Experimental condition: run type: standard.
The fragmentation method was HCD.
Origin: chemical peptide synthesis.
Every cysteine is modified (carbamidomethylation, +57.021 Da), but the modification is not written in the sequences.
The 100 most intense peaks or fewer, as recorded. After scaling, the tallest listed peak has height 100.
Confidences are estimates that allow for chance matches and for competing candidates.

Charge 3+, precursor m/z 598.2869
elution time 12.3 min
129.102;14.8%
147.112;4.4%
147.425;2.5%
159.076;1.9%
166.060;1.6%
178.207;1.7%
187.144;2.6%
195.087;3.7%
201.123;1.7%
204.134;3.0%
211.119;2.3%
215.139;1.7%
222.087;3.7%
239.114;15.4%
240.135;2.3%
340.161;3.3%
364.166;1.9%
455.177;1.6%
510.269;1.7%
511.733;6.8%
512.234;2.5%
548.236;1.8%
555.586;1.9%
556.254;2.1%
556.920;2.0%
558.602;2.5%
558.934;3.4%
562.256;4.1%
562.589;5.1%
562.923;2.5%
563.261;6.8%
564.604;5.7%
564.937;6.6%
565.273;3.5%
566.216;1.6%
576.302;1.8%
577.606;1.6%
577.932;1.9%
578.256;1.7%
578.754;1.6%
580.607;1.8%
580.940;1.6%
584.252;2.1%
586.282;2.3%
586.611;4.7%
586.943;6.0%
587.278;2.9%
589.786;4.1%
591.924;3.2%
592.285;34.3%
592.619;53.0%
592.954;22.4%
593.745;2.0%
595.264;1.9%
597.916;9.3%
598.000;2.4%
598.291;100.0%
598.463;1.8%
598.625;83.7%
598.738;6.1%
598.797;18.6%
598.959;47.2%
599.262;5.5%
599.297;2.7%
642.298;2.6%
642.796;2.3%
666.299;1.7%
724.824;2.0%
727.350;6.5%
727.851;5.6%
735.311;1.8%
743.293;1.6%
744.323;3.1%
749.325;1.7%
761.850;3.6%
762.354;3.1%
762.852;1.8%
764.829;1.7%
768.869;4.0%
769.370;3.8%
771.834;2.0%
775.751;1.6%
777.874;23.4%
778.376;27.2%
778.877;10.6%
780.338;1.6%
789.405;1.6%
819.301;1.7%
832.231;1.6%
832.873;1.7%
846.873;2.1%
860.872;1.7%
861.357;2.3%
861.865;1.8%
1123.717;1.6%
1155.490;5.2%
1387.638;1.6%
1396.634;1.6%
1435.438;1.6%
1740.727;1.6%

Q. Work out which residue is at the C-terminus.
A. Residue: lysine (K).

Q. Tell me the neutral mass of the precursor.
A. A neutral mass of 1791.839 Da follows from (m/z − 1.00728) × 3.

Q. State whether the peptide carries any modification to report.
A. None to report.

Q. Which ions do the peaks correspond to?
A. 147.112 is y1 +K, 204.134 is y2 +G, 364.166 is y3 +C, 1155.490 is y9, 578.256 is y9^2, 642.298 is y10^2 +K, 727.350 is y12^2 +GI, 777.874 is y13^2 +T, 564.604 is y14^3 +H, 239.114 is b2 +TH, 340.161 is b3 +T, 510.269 is b5 +GI, 129.102 is y1-H2O, 768.869 is y13-H2O^2, 211.119 is a2, 592.285 is precursor-H2O^3, 592.619 is precursor-NH3^3, 598.291 is precursor^3, 159.076 is int(TG), 564.937 is y14^3 13C, 565.273 is y14^3 13C2, 578.754 is y9^2 13C, 592.954 is precursor-NH3^3 13C, 598.625 is precursor^3 13C, 598.959 is precursor^3 13C2, 599.297 is precursor^3 13C3, 642.796 is y10^2 13C, 727.851 is y12^2 13C, 769.370 is y13-H2O^2 13C, 778.376 is y13^2 13C, 778.877 is y13^2 13C2

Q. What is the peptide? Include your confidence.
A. THTGIKPYECNKCGK (almost certain, 99%)